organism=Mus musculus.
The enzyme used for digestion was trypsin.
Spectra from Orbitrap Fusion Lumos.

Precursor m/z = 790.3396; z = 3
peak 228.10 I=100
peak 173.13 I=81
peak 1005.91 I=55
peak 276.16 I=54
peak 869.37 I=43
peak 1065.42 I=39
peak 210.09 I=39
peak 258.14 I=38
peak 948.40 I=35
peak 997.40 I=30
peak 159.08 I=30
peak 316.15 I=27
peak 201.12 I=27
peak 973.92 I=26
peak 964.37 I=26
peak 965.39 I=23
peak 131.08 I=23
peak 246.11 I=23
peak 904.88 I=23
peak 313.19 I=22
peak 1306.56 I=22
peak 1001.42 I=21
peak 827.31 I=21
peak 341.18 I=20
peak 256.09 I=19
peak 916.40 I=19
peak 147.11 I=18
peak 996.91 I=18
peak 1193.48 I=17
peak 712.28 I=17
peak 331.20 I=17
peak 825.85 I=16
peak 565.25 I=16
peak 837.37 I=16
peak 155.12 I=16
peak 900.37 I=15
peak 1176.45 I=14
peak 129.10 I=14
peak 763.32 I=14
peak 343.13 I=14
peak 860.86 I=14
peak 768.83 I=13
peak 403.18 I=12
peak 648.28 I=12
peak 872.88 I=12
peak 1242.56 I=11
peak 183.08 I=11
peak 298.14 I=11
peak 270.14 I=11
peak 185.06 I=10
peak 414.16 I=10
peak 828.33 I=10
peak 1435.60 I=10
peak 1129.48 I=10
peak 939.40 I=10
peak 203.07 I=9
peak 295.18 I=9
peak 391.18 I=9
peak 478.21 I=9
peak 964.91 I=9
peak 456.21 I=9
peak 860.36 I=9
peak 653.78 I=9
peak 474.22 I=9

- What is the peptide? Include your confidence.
  1. ASSIDSASNTELQTHDM[Oxidation]SSDEK: 0.99

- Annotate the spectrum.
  {"y1-18": 129.10, "a2": 131.08, "y1": 147.11, "b2": 159.08, "int(SI-28)": 173.13, "int(DS-18)": 185.06, "int(SI)": 201.12, "int(DS)": 203.07, "b3-18": 228.10, "b3": 246.11, "y2-18": 258.14, "y2": 276.16, "int(SID-18)": 298.14, "int(SID)": 316.15, "b4-18": 341.18, "y3": 391.18, "int(SSID)": 403.18, "y7^2": 414.16, "b5-18": 456.21, "b5": 474.22, "y4": 478.21, "y5": 565.25, "y6-64": 648.28, "y11^2": 653.78, "y6": 712.28, "y7-64": 763.32, "y13^2": 768.83, "y14^2": 825.85, "y7": 827.31, "y15-64^2": 837.37, "y15-18^2": 860.36, "y15-17^2": 860.86, "y15^2": 869.37, "y16-64^2": 872.88, "y8-64": 900.37, "y16^2": 904.88, "b10-18": 916.40, "y17-18^2": 939.40, "y17^2": 948.40, "y8": 964.37, "y18-64^2": 973.92, "y18-18^2": 996.91, "y18-17^2": 997.40, "y9-64": 1001.42, "y18^2": 1005.91, "y9": 1065.42, "y10-64": 1129.48, "y10-17": 1176.45, "y10": 1193.48, "y11-64": 1242.56, "y11": 1306.56, "y12": 1435.60}

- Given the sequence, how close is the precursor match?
  The calculated m/z is 790.3397, so the error is -0.1 ppm.

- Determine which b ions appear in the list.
  b2, b3 and b5.

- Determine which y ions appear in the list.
  y1, y2, y3, y4, y5, y6, y7, y8, y9, y10, y11, y12, y13, y14, y15, y16, y17 and y18.

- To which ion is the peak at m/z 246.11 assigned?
  At m/z 246.11: b3, corresponding to the first 3 residues (ASS), charge 1+.